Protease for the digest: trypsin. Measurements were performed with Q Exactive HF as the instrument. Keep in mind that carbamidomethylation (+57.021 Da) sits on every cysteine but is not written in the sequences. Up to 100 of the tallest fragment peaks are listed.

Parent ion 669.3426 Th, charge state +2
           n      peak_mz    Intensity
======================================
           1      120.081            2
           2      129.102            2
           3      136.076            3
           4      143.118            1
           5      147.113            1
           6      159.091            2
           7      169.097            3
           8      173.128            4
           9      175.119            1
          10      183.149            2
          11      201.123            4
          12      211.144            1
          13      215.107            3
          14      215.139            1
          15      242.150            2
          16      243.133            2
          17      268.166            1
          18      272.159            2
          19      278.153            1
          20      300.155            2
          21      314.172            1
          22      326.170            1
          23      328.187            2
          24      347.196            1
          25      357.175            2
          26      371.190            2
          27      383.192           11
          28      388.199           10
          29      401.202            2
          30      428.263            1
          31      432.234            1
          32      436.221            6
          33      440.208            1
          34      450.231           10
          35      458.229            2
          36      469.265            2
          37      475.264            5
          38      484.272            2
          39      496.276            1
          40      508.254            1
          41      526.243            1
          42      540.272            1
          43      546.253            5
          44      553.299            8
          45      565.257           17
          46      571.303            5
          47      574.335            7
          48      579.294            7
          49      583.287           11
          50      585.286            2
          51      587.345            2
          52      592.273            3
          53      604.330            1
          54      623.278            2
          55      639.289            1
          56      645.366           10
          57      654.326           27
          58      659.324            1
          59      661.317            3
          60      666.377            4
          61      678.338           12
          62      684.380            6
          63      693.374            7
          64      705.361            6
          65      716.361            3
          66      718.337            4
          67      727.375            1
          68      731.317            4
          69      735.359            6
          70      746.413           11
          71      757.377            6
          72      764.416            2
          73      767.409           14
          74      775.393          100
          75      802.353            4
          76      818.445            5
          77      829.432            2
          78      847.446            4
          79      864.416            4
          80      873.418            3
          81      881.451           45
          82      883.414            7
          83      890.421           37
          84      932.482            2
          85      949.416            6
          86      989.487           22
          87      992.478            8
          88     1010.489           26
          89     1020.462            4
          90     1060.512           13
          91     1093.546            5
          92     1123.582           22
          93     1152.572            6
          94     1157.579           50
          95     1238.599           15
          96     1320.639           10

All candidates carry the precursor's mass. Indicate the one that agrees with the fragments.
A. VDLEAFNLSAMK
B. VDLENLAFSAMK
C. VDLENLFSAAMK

B

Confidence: 0.99
Peak labels:
y1 +K: 147.113
y2 +M: 278.153
y4 +SA: 436.221
y5 +F: 583.287
y6 +A: 654.326
y7 +L: 767.409
y8 +N: 881.451
y9 +E: 1010.489
y10 +L: 1123.582
y11 +D: 1238.599
b2 +VD: 215.107
b3 +L: 328.187
b9: 989.487
b10 +A: 1060.512
y1-H2O: 129.102
y8-NH3: 864.416
y8-H2O++: 432.234
y9-H2O: 992.478
y10-H2O++: 553.299
internal LEN: 357.175
immonium F: 120.081